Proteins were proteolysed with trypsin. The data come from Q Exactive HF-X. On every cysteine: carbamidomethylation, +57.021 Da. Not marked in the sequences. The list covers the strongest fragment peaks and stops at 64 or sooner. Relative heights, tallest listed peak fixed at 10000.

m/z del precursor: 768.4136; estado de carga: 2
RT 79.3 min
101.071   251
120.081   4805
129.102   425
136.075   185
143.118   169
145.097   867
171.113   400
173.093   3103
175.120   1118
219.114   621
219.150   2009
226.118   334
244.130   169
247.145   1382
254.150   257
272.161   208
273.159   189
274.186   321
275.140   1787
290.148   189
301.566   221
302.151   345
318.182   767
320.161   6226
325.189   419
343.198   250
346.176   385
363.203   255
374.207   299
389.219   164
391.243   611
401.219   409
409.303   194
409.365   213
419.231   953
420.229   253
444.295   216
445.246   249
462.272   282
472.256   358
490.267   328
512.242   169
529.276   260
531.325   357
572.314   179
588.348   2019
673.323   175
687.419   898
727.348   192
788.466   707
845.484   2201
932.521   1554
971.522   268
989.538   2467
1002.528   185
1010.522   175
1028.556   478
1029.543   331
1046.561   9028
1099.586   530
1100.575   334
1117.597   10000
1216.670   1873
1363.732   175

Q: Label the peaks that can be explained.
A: 120.08 [imm(F)], 143.12 [int. VA-CO], 145.10 [a2], 171.11 [int. VA], 173.09 [b2], 175.12 [y1], 219.11 [int. AF], 219.15 [int. FV-CO], 226.12 [int. VGS-H2O], 244.13 [int. VGS], 247.15 [int. FV], 274.19 [y2], 302.15 [b3-H2O], 318.18 [int. AFV], 320.16 [b3], 389.22 [int. AFVA], 401.22 [b4-H2O], 419.23 [b4], 444.30 [y4], 462.27 [a5], 472.26 [b5-H2O], 490.27 [b5], 529.28 [b6-H2O], 531.33 [y5], 588.35 [y6], 673.32 [b8-H2O], 687.42 [y7], 788.47 [y8], 845.48 [y9], 932.52 [y10], 971.52 [y11-H2O], 989.54 [y11], 1028.56 [y12-H2O], 1029.54 [y12-NH3], 1046.56 [y12], 1099.59 [y13-H2O], 1100.58 [y13-NH3], 1117.60 [y13], 1216.67 [y14], 1363.73 [y15]

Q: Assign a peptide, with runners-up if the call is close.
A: TAFVAGGSGTVGSGIVR, very strong, 99%